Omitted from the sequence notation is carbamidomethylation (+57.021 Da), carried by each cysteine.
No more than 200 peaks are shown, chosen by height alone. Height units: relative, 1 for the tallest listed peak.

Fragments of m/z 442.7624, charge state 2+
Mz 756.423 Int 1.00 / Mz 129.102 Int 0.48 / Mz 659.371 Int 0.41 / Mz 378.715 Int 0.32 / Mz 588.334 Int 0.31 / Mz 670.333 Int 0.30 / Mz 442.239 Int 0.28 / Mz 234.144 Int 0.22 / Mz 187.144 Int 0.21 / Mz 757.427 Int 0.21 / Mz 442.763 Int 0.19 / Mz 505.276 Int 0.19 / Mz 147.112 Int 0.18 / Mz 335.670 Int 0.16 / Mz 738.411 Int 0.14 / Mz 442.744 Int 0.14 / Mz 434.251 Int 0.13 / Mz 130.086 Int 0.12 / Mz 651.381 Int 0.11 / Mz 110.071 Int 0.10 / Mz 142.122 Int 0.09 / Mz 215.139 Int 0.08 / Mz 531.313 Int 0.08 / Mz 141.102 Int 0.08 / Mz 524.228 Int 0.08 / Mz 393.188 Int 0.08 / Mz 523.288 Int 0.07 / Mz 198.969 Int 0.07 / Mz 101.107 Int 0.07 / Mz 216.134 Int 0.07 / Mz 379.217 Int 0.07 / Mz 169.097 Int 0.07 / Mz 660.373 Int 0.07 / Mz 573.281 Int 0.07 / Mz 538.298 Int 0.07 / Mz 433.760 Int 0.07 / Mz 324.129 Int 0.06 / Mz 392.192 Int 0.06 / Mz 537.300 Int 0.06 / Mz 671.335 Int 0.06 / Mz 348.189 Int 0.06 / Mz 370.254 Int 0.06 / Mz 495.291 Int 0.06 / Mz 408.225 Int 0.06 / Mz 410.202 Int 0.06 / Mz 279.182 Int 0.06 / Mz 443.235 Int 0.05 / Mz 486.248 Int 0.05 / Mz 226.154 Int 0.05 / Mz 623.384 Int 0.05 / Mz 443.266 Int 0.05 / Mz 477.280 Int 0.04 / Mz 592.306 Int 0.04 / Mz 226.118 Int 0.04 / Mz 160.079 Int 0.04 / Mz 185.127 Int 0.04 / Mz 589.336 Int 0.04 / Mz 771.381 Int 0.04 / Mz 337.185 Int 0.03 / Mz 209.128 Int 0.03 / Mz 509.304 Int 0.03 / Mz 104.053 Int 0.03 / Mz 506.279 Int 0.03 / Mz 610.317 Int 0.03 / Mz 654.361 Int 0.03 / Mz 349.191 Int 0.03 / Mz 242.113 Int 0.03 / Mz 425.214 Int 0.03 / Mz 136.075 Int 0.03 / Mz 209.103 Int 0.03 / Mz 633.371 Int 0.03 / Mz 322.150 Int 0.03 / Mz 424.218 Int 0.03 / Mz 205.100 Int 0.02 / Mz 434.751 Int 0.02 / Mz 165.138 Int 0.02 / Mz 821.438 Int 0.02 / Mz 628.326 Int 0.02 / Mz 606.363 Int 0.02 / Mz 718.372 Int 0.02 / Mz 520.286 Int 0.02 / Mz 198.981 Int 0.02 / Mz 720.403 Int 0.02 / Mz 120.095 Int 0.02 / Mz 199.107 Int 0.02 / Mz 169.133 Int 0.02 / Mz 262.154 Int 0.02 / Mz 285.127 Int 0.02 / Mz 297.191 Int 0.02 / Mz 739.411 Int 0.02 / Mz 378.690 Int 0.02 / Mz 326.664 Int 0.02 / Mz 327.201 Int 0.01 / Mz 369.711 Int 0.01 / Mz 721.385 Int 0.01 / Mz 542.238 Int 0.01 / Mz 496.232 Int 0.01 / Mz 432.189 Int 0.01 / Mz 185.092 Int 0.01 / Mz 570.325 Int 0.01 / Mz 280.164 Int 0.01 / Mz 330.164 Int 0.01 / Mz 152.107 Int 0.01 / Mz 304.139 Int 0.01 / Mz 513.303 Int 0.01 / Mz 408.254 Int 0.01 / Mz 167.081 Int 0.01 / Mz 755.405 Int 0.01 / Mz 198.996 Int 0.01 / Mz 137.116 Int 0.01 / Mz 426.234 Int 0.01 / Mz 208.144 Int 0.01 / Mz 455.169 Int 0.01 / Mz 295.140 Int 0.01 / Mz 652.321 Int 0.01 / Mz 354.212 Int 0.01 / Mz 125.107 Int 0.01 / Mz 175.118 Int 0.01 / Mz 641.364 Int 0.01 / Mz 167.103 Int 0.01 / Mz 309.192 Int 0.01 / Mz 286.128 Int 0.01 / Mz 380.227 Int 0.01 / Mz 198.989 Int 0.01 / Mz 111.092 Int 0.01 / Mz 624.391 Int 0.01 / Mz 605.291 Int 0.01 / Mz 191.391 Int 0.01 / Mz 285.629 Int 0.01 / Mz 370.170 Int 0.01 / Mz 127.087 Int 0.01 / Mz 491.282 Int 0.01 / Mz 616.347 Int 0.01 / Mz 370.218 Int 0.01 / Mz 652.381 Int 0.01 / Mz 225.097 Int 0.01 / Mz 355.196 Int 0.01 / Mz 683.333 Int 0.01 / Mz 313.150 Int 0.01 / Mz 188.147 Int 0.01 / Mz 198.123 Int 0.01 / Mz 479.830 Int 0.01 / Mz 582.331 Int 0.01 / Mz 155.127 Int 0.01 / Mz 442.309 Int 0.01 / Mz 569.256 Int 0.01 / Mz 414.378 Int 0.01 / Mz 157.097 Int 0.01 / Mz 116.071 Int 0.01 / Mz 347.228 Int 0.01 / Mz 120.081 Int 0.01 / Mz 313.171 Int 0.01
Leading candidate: KPAGPSISK - 99%
Molecular formula: C39H69N11O12
Precursor error: -2.8 ppm
From protein: Myosin light chain 6B (MYL6B, P14649)
Protein positions: 11-19
Residues the ladder does not order: P5-S6
Assignments: 756.423: y8, 129.102: y1-H2O, 659.371: y7, 378.715: y8^2, 588.334: y6, 234.144: y2, 757.427: y8 iso1, 442.763: parent^2, 147.112: y1, 738.411: b8, 434.251: parent-NH3^2, 130.086: y1-NH3, 651.381: b7, 531.313: y5, 523.288: int PAGPSI, 101.107: a1, 216.134: y2-H2O, 379.217: y8^2 iso1, 169.097: b4-NH3^2, 660.373: y7 iso1, 538.298: b6, 433.760: parent-H2O^2, 410.202: int PAGPS, 279.182: b3-H2O, 226.154: b2, 623.384: a7, 443.266: parent^2 iso1, 226.118: int PAG, 589.336: y6 iso1, 337.185: b4-NH3, 209.128: b2-NH3, 242.113: int GPS, 633.371: b7-H2O, 434.751: parent-NH3^2 iso1, 520.286: b6-H2O, 720.403: b8-H2O, 297.191: b3, 739.411: b8 iso1, 369.711: b8^2, 721.385: b8-NH3, 185.092: int PS, 570.325: y6-H2O, 280.164: b3-NH3, 513.303: y5-H2O, 167.081: int PS-H2O, 208.144: b2-H2O, 354.212: b4, 641.364: y7-H2O, 624.391: a7 iso1, 652.381: b7 iso1, 355.196: int GPSI, 313.150: int AGPS, 157.097: int PS-CO, 347.228: y3

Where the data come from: Organism of origin: Homo sapiens. Experimental condition: strain: HEK293; material: cells; extract: total proteome; method: SILAC labelling; fraction: 02. Protease for the digest: trypsin. Frag. method: HCD.